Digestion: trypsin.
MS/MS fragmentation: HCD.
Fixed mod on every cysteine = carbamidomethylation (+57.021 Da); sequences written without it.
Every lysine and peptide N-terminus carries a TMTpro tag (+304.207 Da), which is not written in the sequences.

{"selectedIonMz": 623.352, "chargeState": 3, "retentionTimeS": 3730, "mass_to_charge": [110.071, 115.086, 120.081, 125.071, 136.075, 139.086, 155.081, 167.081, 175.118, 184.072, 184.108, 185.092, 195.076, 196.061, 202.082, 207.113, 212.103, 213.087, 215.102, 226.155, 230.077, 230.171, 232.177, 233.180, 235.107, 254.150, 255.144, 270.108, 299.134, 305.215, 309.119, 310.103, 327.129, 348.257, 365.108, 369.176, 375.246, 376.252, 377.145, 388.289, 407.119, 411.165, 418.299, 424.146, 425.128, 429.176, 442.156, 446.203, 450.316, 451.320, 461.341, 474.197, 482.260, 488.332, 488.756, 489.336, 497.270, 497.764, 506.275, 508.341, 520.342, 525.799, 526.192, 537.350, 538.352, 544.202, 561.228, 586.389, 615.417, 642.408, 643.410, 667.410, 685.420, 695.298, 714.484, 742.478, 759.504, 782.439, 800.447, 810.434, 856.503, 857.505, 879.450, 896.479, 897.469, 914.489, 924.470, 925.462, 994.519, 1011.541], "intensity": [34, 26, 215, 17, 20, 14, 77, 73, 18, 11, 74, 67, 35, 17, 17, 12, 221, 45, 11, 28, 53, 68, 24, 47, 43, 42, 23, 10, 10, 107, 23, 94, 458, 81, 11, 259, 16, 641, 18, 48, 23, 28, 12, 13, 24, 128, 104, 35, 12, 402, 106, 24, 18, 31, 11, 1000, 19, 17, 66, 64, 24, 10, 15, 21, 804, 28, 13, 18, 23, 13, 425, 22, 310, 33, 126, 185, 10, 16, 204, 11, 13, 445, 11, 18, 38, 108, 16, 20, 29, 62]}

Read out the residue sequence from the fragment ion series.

The 3+ precursor at m/z 623.352 corresponds to a neutral mass of 1867.034 Da.

With water plus a proton (19.018) as the starting point, the y ladder from the C-terminus reads:
y1 451.320: +432.302 = K(+304.21)
y2 538.352: +87.032 = S
y3 685.420: +147.068 = F
y4 800.447: +115.027 = D
y5 914.489: +114.042 = N
y6 1011.541: +97.052 = P
What is left from the last y ion to MH+: 856.50 = a gap, left open

Beginning at a proton (1.007), read the b ions from the N-terminus:
b1 376.252: +375.245 = A with the terminal +304.21
b2 489.336: +113.084 = L/I
b3 586.389: +97.053 = P
b4 643.410: +57.021 = G
b5 742.478: +99.068 = V
b6 857.505: +115.027 = D

We match the spectrum to ALPGVDPNDFSK, calculated mass 1867.034 Da. Note that the steps do not separate L from I.

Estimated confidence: 0.99
Annotated peaks: 120.081 (Imm-F) | 155.081 (int(PG)) | 184.108 (int(PN-CO)) | 185.092 (int(DP-CO)) | 202.082 (int(ND-CO)) | 207.113 (int(FS-CO)) | 212.103 (int(PN)) | 213.087 (int(DP)) | 215.102 (int(VD)) | 230.077 (int(ND)) | 235.107 (int(FS)) | 254.150 (int(PGV)) | 305.215 (intact tag) | 327.129 (int(DPN)) | 348.257 (a1) | 369.176 (int(PGVD)) | 376.252 (b1) | 377.145 (int(NDF)) | 442.156 (int(DPND)) | 451.320 (y1) | 461.341 (a2) | 474.197 (int(PNDF)) | 489.336 (b2) | 497.270 (y6-H2O++) | 497.764 (y6-NH3++) | 506.275 (y6++) | 520.342 (y2-H2O) | 538.352 (y2) | 561.228 (int(PNDFS)) | 586.389 (b3) | 615.417 (a4) | 643.410 (b4) | 667.410 (y3-H2O) | 685.420 (y3) | 714.484 (a5) | 742.478 (b5) | 782.439 (y4-H2O) | 800.447 (y4) | 857.505 (b6) | 896.479 (y5-H2O) | 897.469 (y5-NH3) | 914.489 (y5) | 994.519 (y6-NH3) | 1011.541 (y6)